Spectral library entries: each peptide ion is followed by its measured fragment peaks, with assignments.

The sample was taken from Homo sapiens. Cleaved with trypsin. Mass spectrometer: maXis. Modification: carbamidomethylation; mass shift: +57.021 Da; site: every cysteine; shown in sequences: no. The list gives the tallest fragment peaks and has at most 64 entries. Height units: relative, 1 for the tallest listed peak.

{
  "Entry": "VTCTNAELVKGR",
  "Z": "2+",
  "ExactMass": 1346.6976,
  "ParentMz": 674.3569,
  "Mz": [1347.724, 1147.604, 1248.651, 988.547, 572.387, 625.331, 1243.691, 772.472, 886.505, 511.280, 630.308, 537.772, 657.365, 987.557, 659.332, 553.231, 580.273, 679.261, 669.456, 591.811, 668.298, 566.787, 429.690, 513.345, 646.892, 621.329, 666.350, 327.133, 372.183, 368.191, 570.320, 1180.629, 1130.578, 622.851, 1076.563, 625.822, 572.508, 360.236, 947.498, 1327.572, 665.369, 838.900, 833.113, 701.880, 670.975, 668.768, 665.518, 415.482, 243.779],
  "h": [1.00, 0.45, 0.29, 0.27, 0.17, 0.17, 0.17, 0.13, 0.12, 0.12, 0.11, 0.10, 0.09, 0.09, 0.09, 0.08, 0.08, 0.08, 0.08, 0.08, 0.07, 0.07, 0.07, 0.07, 0.07, 0.06, 0.06, 0.06, 0.05, 0.05, 0.04, 0.04, 0.04, 0.04, 0.03, 0.03, 0.03, 0.03, 0.02, 0.02, 0.02, 0.01, 0.01, 0.01, 0.01, 0.01, 0.01, 0.01, 0.01],
  "label": ["", "y(10)", "y(11)", "", "y(5)", "", "", "y(7)", "y(8)", "", "", "", "", "y(9)", "", "", "", "", "", "", "", "", "", "", "", "", "", "", "", "", "", "", "y(10)-NH3", "", "", "", "", "y(3)", "", "", "", "", "", "", "", "", "", "", ""]
}
Chance of being right: 0.99

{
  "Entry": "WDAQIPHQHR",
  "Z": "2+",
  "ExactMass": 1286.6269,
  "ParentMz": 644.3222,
  "Mz": [1288.635, 674.348, 1286.629, 1232.624, 986.522, 635.822, 969.362, 1243.698, 1101.575, 436.756, 616.311, 959.517, 627.808, 501.209, 484.183, 657.327, 624.324, 872.490, 570.257, 787.448, 697.087, 580.707, 712.382, 577.290, 745.306, 595.242, 537.231, 586.299, 622.250, 887.371, 452.704, 916.469, 554.240, 552.778, 624.997, 588.204, 285.191, 1113.527, 571.236, 991.450, 526.223, 562.310, 546.253, 531.754, 473.213, 559.302, 775.433, 743.328, 315.132, 555.799, 435.688, 655.288, 376.182, 431.186, 664.291, 568.263, 1058.617, 755.347, 835.400, 651.317, 451.176, 417.283, 551.230, 503.294],
  "h": [1.00, 0.94, 0.89, 0.34, 0.33, 0.22, 0.13, 0.13, 0.12, 0.12, 0.11, 0.09, 0.08, 0.07, 0.07, 0.07, 0.06, 0.06, 0.06, 0.06, 0.06, 0.06, 0.06, 0.05, 0.05, 0.05, 0.05, 0.05, 0.05, 0.04, 0.04, 0.04, 0.04, 0.04, 0.04, 0.04, 0.04, 0.04, 0.04, 0.04, 0.04, 0.04, 0.04, 0.04, 0.04, 0.04, 0.03, 0.03, 0.03, 0.03, 0.03, 0.03, 0.03, 0.03, 0.03, 0.03, 0.03, 0.03, 0.03, 0.03, 0.03, 0.03, 0.03, 0.03],
  "label": ["", "y(5)", "", "", "y(8)", "", "", "", "y(9)", "", "", "", "", "b(4)", "b(4)-NH3", "y(5)-NH3", "", "", "", "", "", "", "", "y(4)", "", "", "", "", "", "", "", "", "", "", "", "", "", "b(9)", "", "", "", "", "", "", "a(4)", "", "", "", "DAQ internal", "", "", "", "", "", "", "", "", "", "", "", "", "", "", ""]
}
Chance of being right: 0.99